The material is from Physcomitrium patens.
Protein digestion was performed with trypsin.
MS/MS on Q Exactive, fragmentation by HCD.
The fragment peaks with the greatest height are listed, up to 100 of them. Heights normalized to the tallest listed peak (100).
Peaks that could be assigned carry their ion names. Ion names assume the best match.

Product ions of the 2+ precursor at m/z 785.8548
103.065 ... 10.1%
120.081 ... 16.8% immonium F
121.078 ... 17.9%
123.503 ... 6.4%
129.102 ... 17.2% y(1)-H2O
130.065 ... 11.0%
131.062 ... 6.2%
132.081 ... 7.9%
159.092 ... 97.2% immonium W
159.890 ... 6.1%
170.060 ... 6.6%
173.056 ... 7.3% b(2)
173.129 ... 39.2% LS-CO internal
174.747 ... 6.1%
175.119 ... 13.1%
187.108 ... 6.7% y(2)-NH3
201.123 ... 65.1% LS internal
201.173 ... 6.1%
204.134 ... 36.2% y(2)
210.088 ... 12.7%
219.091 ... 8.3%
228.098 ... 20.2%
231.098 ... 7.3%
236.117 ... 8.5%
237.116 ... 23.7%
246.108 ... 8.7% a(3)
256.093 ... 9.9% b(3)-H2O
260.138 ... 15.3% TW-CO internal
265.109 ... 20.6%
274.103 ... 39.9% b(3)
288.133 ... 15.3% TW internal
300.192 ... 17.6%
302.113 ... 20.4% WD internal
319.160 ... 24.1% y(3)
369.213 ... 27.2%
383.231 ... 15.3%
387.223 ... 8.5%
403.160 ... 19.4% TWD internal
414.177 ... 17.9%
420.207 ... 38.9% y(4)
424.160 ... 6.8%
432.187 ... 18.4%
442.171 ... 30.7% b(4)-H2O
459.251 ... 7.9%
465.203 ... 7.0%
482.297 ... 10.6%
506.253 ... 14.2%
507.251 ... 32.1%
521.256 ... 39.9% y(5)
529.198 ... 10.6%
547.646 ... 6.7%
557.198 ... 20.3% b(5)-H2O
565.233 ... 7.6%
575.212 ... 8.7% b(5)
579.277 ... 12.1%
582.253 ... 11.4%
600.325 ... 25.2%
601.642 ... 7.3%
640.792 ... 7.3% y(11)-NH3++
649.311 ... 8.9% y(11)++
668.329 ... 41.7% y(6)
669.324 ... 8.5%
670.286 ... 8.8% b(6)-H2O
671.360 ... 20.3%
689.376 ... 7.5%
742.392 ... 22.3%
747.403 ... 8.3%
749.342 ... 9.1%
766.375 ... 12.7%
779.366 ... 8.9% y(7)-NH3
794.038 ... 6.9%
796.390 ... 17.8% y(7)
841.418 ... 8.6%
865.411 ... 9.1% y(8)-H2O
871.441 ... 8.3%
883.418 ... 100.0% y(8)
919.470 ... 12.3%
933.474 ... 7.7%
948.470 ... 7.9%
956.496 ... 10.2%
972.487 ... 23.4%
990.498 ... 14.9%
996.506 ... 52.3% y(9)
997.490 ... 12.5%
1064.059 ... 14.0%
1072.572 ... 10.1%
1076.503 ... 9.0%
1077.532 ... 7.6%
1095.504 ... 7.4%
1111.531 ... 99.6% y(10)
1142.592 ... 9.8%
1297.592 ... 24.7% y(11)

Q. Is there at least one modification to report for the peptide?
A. Yes. Modification(s): deamidation on N1.

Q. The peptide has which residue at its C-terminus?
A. K (lysine).

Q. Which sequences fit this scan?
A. N[+0.9840]GTWDLSQFTTDGK
Estimated confidence: 0.99

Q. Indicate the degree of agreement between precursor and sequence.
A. Calculated m/z: 785.8546; error: +0.2 ppm.

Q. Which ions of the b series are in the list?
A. b2, b3 and b5.